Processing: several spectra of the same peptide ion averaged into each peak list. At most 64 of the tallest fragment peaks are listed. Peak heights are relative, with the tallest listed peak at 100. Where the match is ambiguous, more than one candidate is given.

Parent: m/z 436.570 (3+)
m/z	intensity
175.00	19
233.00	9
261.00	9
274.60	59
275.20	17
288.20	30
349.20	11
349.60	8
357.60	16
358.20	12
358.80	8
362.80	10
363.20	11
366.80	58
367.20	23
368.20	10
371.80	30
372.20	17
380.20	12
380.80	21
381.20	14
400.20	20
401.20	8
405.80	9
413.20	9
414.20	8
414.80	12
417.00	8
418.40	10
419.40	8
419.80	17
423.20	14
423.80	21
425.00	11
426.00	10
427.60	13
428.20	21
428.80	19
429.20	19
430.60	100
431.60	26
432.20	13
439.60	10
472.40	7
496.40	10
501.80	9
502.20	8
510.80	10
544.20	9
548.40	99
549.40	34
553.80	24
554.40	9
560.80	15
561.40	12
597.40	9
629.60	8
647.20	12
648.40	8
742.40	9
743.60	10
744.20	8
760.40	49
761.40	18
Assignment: NSDKDSILFIR [secure]
Theoretical neutral mass: 1306.6881 Da; Cleavages seen: 8 of 10; Stretches of unproven order: D5-S6, L8-F9
Ion assignments:
430.60	precursor-H2O+++
548.40	y4
274.60	y4++
760.40	b7
549.40	y4 isotope
371.80	b7-H2O++
288.20	y2
553.80	y9++
428.20	b4-NH3 or b8-H2O++
380.80	b7++
175.00	y1
761.40	b7 isotope
432.20	y7++
647.20	b6
510.80	b9++
496.40	y8++
597.40	y10++

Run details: The sample derives from Danio rerio. How were the ions fragmented? By CID. Fragment m/z values are accurate only to about 0.5.